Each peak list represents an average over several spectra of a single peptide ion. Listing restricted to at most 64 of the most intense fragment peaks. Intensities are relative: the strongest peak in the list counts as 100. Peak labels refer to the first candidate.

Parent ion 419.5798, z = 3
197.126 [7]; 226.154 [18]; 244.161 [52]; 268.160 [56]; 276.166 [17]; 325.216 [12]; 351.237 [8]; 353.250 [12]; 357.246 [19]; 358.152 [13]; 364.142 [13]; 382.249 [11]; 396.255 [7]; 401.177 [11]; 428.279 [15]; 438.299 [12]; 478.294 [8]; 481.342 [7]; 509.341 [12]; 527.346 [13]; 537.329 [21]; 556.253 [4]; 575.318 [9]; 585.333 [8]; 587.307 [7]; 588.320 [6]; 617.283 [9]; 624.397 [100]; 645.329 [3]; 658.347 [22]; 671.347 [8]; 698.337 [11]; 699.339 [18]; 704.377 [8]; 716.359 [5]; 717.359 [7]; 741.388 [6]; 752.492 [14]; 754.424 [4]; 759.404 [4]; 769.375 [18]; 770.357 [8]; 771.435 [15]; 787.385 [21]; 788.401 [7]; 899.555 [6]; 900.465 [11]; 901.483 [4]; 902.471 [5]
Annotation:
624.40,y6
268.16,internal PVA
244.16,y2
357.25,y3
226.15,y2-H2O
428.28,y4
752.49,y7
358.15,b3
527.35,y5
325.22,internal KPV
900.47,b8
478.29,internal PVALP
396.26,internal KPVA
899.56,y8
901.48,b8 iso1
Best match: IEDFKPVALPK
Confidence: 99%
Explained intensity: 50%
Order taken from the database: I1-D3, P10-K11

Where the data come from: Material from Zea mays was analysed. Which fragmentation method? CID.